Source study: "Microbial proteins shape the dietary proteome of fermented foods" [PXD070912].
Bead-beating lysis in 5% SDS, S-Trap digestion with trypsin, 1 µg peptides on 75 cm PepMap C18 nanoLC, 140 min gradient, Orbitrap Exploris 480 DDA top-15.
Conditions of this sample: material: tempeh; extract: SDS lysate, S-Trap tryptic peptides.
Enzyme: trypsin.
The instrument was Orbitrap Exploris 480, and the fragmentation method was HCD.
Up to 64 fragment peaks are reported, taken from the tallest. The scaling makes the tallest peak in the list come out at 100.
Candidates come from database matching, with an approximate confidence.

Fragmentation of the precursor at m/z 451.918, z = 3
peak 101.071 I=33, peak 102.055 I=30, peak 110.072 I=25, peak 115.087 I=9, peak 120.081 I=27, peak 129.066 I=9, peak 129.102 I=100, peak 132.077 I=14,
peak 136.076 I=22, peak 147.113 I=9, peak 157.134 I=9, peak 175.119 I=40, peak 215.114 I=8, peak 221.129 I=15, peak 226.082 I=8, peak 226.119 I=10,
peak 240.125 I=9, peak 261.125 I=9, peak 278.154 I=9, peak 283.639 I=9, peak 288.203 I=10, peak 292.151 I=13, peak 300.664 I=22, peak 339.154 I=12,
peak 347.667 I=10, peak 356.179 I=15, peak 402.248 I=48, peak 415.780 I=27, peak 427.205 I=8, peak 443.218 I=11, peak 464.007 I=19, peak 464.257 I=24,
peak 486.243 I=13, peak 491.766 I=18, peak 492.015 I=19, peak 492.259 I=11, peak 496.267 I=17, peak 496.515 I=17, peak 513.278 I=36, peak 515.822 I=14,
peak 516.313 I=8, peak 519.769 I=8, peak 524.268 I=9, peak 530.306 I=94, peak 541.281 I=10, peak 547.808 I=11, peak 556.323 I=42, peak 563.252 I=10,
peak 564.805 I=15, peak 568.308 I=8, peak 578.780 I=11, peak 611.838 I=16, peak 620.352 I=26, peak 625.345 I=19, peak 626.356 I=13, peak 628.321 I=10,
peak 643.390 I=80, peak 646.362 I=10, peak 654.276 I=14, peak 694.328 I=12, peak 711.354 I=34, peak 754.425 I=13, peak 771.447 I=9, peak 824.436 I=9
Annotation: y1 +R at 175.12, y2 +L at 288.20, y3 +N at 402.25, y4 +Q at 530.31, y5 +L at 643.39, y6 +Q at 771.45, y9++ +RSP at 556.32, y10++ +Q at 620.35, b4 at 486.24, b5++ +P at 292.15, b6 +Q at 711.35, b6++ at 356.18, b7 +L at 824.44, y4-NH3 at 513.28, y5-NH3 at 626.36, y6-NH3 at 754.43, y9-NH3++ at 547.81, y10-NH3++ at 611.84, b2-NH3 at 226.08, b5-NH3++ at 283.64, b6-NH3 at 694.33, b6-NH3++ at 347.67, a2 at 215.11, int PQ at 226.12, immonium Q at 101.07
Candidate: NQRSPQLQNLR [0.99]
Mods: none | Cleavages seen: 9 of 10 | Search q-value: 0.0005 | Stretches of unproven order: R3-S4